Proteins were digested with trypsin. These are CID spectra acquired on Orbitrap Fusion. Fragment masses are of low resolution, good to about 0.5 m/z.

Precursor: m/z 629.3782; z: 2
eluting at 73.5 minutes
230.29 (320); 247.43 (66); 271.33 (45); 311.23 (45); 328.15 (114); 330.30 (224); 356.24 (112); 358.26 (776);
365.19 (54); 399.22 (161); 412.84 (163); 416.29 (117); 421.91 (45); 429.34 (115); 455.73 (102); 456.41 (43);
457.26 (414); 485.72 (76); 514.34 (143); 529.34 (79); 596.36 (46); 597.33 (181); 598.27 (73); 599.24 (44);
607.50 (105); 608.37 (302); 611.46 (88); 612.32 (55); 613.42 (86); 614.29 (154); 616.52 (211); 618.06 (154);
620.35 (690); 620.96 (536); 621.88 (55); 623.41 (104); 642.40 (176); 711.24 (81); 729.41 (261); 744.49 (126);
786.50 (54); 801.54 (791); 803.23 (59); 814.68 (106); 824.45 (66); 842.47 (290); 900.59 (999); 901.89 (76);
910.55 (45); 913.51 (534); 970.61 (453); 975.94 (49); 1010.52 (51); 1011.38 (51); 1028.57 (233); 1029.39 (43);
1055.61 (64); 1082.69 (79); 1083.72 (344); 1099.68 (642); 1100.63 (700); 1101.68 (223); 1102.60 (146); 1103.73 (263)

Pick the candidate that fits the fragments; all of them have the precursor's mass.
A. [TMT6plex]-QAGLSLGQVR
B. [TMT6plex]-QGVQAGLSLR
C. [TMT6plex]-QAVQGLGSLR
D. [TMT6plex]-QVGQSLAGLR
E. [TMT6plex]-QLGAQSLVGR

D
b and y ions matched to peaks: 6 for A, 9 for B, 5 for C, 15 for D and 6 for E.

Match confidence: 99%
Annotated peaks: y4 (416.29); y5 (529.34); y6 (616.52); y7 (744.49); y8 (801.54); y9 (900.59); b1 (358.26); b2 (457.26); b3 (514.34); b4 (642.40); b5 (729.41); b6 (842.47); b7 (913.51); b8 (970.61); b9 (1083.72); y2-NH3 (271.33); y3-NH3 (328.15); y4-NH3 (399.22); b6-H2O (824.45); a1 (330.30); a2 (429.34); a9 (1055.61); precursor-H2O^2+ (620.35)